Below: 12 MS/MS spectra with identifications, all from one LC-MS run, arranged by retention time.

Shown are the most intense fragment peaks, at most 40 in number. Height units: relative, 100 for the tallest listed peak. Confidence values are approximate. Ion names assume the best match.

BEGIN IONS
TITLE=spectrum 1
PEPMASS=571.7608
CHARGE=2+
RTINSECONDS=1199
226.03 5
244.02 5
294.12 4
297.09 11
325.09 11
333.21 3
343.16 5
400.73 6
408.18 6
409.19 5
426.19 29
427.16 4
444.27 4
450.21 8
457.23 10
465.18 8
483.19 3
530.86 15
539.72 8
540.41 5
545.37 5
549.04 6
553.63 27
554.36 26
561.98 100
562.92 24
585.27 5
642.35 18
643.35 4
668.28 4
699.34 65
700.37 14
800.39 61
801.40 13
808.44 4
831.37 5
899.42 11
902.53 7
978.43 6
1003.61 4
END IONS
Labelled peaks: 699.34 [y6], 800.39 [y7], 426.19 [b4-H2O], 642.35 [y5], 700.37 [y6 iso1], 801.40 [y7 iso1], 899.42 [y8], 325.09 [b3-H2O], 457.23 [y3], 450.21 [y8^2], 400.73 [y7^2], 978.43 [b9-H2O], 343.16 [b3], 540.41 [b6-H2O], 244.02 [b2], 585.27 [y4], 226.03 [b2-H2O], 831.37 [b8-H2O], 668.28 [b7-H2O], 294.12 [y2], 444.27 [b4], 643.35 [y5 iso1], 483.19 [b5-H2O]
Proposed peptide: ENVTGGQYM(+15.99)K
Chance of being right: 99%
Elemental formula: C47H75N13O18S; Calculated monoisotopic mass: 1141.5074 Da; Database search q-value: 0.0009; Observed mass: 1141.507 Da

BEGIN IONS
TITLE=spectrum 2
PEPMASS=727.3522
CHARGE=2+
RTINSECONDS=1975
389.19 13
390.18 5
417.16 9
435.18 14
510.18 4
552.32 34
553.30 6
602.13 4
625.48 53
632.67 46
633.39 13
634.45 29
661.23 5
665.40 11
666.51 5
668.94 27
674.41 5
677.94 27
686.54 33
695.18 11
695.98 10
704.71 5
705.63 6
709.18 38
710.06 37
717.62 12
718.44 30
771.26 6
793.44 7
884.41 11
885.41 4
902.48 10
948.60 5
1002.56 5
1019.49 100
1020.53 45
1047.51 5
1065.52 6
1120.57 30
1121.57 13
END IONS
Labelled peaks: 1019.49 [y9], 625.48 [y11-H2O^2], 1020.53 [y9 iso1], 552.32 [y5], 718.44 [precursor-H2O^2], 1120.57 [y10], 634.45 [y11^2], 668.94 [y12-H2O^2], 677.94 [y12^2], 435.18 [b4], 389.19 [y4], 1121.57 [y10 iso1], 884.41 [b8-H2O], 665.40 [y6], 902.48 [b8], 417.16 [b4-H2O], 793.44 [y7], 1065.52 [b9], 771.26 [b7-H2O], 553.30 [y5 iso1], 661.23 [b6], 666.51 [y6 iso1], 1047.51 [b9-H2O], 390.18 [y4 iso1], 1002.56 [y9-NH3], 510.18 [y9^2]
Proposed peptide: VSM(+15.99)TPEQIYGNAK
Chance of being right: 99%
Elemental formula: C62H100N16O22S; Calculated monoisotopic mass: 1452.6919 Da; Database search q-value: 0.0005; Observed mass: 1452.690 Da

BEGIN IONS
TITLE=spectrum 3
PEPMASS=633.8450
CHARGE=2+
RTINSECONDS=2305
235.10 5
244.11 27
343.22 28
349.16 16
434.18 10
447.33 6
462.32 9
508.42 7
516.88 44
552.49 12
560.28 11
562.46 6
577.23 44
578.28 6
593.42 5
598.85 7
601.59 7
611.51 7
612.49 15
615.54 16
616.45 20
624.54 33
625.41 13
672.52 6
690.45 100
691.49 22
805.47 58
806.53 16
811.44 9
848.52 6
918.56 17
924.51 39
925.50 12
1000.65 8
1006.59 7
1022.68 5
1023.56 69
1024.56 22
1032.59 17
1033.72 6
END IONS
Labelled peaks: 690.45 [y6], 1023.56 [b9], 805.47 [y7], 516.88 [y9^2], 577.23 [b5], 924.51 [b8], 624.54 [precursor-H2O^2], 343.22 [y3], 244.11 [y2], 691.49 [y6 iso1], 1024.56 [b9 iso1], 1032.59 [y9], 918.56 [y8], 806.53 [y7 iso1], 349.16 [b3], 925.50 [b8 iso1], 552.49 [y10^2], 560.28 [b5-NH3], 434.18 [a4], 462.32 [b4], 811.44 [b7], 1006.59 [b9-NH3], 578.28 [b5 iso1], 1033.72 [y9 iso1], 672.52 [y6-H2O], 235.10 [b2], 593.42 [y5]
Proposed peptide: YANLDPHIVPK
Chance of being right: 99%
Elemental formula: C59H91N15O16; Calculated monoisotopic mass: 1265.6768 Da; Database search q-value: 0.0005; Observed mass: 1265.675 Da

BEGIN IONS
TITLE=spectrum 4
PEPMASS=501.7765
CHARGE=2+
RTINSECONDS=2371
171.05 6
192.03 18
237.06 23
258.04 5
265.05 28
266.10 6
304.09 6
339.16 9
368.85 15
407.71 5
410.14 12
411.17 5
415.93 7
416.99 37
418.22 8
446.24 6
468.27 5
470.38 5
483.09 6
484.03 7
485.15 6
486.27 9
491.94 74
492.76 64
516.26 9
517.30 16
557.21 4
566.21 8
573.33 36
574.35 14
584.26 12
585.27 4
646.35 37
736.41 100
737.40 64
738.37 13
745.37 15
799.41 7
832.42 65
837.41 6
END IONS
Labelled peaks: 832.42 [y8], 416.99 [y8^2], 646.35 [y6], 517.30 [y5], 745.37 [y7], 339.16 [b4-H2O], 486.27 [b5], 799.41 [b8], 171.05 [b2], 446.24 [y4], 407.71 [y8-H2O^2], 258.04 [b3], 468.27 [b5-H2O], 557.21 [b6]
Proposed peptide: GISVEAEIGK
Chance of being right: 99%
Elemental formula: C43H75N11O16; Calculated monoisotopic mass: 1001.5393 Da; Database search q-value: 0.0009; Observed mass: 1001.538 Da

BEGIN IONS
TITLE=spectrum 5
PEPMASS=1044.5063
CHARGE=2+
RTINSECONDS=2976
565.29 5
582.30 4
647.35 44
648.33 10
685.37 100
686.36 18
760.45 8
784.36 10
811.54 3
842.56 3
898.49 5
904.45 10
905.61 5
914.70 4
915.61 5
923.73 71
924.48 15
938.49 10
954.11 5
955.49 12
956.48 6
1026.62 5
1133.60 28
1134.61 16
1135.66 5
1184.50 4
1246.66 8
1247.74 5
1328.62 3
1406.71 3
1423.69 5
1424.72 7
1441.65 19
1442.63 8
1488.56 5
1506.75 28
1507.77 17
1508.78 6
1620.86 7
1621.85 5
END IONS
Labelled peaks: 923.73 [y16^2], 647.35 [y5], 1506.75 [y13], 1133.60 [y10], 1441.65 [b14], 1507.77 [y13 iso1], 1134.61 [y10 iso1], 955.49 [b9], 904.45 [y8], 938.49 [b9-NH3], 648.33 [y5 iso1], 1246.66 [y11], 1442.63 [b14 iso1], 760.45 [y6], 1620.86 [y14], 1424.72 [b14-NH3], 956.48 [b9 iso1], 905.61 [y8 iso1], 1621.85 [y14 iso1], 1247.74 [y11 iso1], 954.11 [b18^2], 565.29 [b6-NH3], 1423.69 [b14-H2O], 582.30 [b6], 1184.50 [b11], 842.56 [b8], 1328.62 [b13]
Proposed peptide: GGQPQNPYITQGSIPRPDY
Chance of being right: 99%
Elemental formula: C92H138N26O30; Calculated monoisotopic mass: 2087.0072 Da; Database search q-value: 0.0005; Observed mass: 2086.998 Da

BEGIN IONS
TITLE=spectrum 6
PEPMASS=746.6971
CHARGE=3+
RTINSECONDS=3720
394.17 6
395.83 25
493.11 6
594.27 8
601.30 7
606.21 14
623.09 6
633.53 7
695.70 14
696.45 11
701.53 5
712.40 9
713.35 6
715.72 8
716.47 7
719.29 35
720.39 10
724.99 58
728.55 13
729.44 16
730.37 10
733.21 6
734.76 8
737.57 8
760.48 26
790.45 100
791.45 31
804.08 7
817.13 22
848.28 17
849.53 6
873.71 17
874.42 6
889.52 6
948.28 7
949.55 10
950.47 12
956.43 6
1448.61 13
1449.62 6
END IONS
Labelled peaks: 790.45 [y8], 724.99 [b13^2], 719.29 [b6], 791.45 [y8 iso1], 760.48 [y15^2], 395.83 [y8^2], 817.13 [y16^2], 848.28 [b7], 873.71 [y17^2], 695.70 [y14^2], 606.21 [b5], 1448.61 [b13], 720.39 [b6 iso1], 594.27 [y6], 715.72 [b13-H2O^2], 601.30 [y12-H2O^2], 493.11 [b4], 889.52 [y9], 394.17 [b3], 1449.62 [b13 iso1]
Proposed peptide: DYDVLIEGNTDNVPVSTTSAK
Chance of being right: 90%
Elemental formula: C95H152N24O38; Calculated monoisotopic mass: 2237.0699 Da; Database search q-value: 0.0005; Observed mass: 2237.069 Da

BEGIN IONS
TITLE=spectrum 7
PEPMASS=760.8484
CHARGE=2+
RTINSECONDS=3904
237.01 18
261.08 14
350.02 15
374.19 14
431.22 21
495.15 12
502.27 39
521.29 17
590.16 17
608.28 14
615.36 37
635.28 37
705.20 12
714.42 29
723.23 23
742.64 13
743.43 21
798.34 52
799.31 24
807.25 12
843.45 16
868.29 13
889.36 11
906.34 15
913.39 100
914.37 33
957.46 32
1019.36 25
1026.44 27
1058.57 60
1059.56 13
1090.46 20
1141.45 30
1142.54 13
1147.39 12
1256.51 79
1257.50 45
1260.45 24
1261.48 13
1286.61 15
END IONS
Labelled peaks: 913.39 [y7], 1256.51 [y10], 798.34 [y6], 1257.50 [y10 iso1], 635.28 [y5], 914.37 [y7 iso1], 1141.45 [y9], 1026.44 [y8], 799.31 [y6 iso1], 1260.45 [b10], 723.23 [b6], 237.01 [a2], 590.16 [b5-H2O], 521.29 [y4], 608.28 [b5], 374.19 [y3], 261.08 [y2], 1261.48 [b10 iso1], 1142.54 [y9 iso1], 868.29 [b7-H2O], 495.15 [b4], 705.20 [b6-H2O], 1147.39 [b9]
Proposed peptide: TYDDLDYNFLNK
Chance of being right: 99%
Elemental formula: C69H97N15O24; Calculated monoisotopic mass: 1519.6831 Da; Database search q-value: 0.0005; Observed mass: 1519.682 Da

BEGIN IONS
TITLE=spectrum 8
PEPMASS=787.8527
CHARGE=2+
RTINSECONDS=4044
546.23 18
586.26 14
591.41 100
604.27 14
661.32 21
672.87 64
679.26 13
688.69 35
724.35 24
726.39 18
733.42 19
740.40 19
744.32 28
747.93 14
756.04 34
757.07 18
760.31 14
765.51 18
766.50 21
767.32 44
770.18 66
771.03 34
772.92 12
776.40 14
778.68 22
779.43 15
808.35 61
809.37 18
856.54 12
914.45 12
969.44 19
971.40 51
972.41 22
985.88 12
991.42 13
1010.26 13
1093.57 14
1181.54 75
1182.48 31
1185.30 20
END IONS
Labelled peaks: 591.41 [y10^2], 1181.54 [y10], 672.87 [y11^2], 808.35 [y7], 971.40 [y8], 767.32 [b6], 1182.48 [y10 iso1], 778.68 [precursor-H2O^2], 972.41 [y8 iso1], 661.32 [y6], 809.37 [y7 iso1], 546.23 [y5], 586.26 [b5-H2O], 604.27 [b5], 914.45 [b7]
Proposed peptide: DDYPLYFDGVNEK
Chance of being right: 99%
Elemental formula: C72H99N15O25; Calculated monoisotopic mass: 1573.6937 Da; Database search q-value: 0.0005; Observed mass: 1573.691 Da

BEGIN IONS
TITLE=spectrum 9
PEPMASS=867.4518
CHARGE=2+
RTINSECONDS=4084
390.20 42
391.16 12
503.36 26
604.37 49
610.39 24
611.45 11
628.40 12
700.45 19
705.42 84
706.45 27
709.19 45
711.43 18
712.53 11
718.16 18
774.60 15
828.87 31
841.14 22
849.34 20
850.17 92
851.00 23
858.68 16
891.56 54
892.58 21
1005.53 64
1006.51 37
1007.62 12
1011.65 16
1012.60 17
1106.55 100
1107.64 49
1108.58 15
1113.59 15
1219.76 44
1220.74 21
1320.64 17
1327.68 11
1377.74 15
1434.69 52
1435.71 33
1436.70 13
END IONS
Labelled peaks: 1106.55 [y9], 705.42 [y6], 1005.53 [y8], 891.56 [y7], 1434.69 [y13], 604.37 [y5], 1107.64 [y9 iso1], 1219.76 [y10], 390.20 [y3], 1006.51 [y8 iso1], 1435.71 [y13 iso1], 706.45 [y6 iso1], 503.36 [y4], 610.39 [b6-H2O], 1220.74 [y10 iso1], 892.58 [y7 iso1], 718.16 [y13^2], 711.43 [b7-H2O], 1012.60 [b9-NH3], 1320.64 [y11], 858.68 [precursor-H2O^2], 774.60 [y14^2], 1377.74 [y12], 1113.59 [b10-NH3], 391.16 [y3 iso1], 628.40 [b6], 1327.68 [b12-NH3], 611.45 [b6-H2O iso1]
Proposed peptide: WLGGTLTNWTTIQSR
Chance of being right: 99%
Elemental formula: C78H120N22O23; Calculated monoisotopic mass: 1732.8897 Da; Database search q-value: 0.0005; Observed mass: 1732.889 Da

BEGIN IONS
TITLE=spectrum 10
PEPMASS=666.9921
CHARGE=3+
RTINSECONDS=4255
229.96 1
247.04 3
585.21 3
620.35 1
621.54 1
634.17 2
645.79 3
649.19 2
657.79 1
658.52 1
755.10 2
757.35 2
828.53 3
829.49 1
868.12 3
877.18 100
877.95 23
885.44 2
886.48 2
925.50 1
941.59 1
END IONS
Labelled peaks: 877.18 [y15^2], 868.12 [y15-H2O^2], 585.21 [y15^3], 247.04 [b2], 634.17 [y16^3], 755.10 [y13^2], 941.59 [y9]
Proposed peptide: VM(+15.99)PFWEDHIAPDLLDGK
Chance of being right: 90%
Elemental formula: C92H135N21O27S; Calculated monoisotopic mass: 1997.9557 Da; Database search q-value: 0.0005; Observed mass: 1997.954 Da

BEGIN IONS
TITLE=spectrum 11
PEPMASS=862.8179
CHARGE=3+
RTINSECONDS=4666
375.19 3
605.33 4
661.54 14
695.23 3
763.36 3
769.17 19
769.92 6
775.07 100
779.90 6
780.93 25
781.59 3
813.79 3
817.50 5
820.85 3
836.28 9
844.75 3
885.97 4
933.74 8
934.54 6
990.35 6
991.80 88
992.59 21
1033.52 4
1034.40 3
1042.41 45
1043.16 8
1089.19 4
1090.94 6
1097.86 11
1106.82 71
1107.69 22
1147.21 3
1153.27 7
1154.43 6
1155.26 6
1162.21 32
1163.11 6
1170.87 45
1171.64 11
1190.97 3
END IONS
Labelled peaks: 991.80 [y19^2], 1106.82 [y21^2], 1042.41 [y20^2], 1170.87 [y22^2], 780.93 [y22^3], 661.54 [y19^3], 836.28 [y16^2], 817.50 [b7], 605.33 [b5], 375.19 [b3]
Proposed peptide: FVQETPDVITATLDKTNLILAGVK
Chance of being right: 90%
Elemental formula: C117H196N28O37; Calculated monoisotopic mass: 2585.4316 Da; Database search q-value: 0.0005; Observed mass: 2585.432 Da

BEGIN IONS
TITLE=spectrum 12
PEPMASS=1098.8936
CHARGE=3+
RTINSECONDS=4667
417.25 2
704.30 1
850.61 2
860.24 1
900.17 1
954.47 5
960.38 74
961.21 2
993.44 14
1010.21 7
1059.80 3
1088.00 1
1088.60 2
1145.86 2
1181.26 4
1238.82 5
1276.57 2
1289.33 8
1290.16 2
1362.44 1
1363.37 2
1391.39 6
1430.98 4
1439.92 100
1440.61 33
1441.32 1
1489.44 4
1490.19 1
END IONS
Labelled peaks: 1439.92 [y28^2], 960.38 [y28^3], 993.44 [y29^3], 1289.33 [y25^2], 1010.21 [y19^2], 1391.39 [y27^2], 1238.82 [y24^2], 1489.44 [y29^2], 1181.26 [y23^2], 1430.98 [y28-H2O^2], 1059.80 [y20^2], 1145.86 [y22^2], 1276.57 [b13], 417.25 [b4]
Proposed peptide: AFVVPGFTDADGVGYVAQGEGVLTVIENGEKR
Chance of being right: 90%
Elemental formula: C147H228N38O48; Calculated monoisotopic mass: 3293.6568 Da; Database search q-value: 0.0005; Observed mass: 3293.659 Da

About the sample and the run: Cleaved with trypsin. Spectra from LTQ Orbitrap Velos, fragmentation method CID. MS2 resolution: low (0.5 m/z tolerance).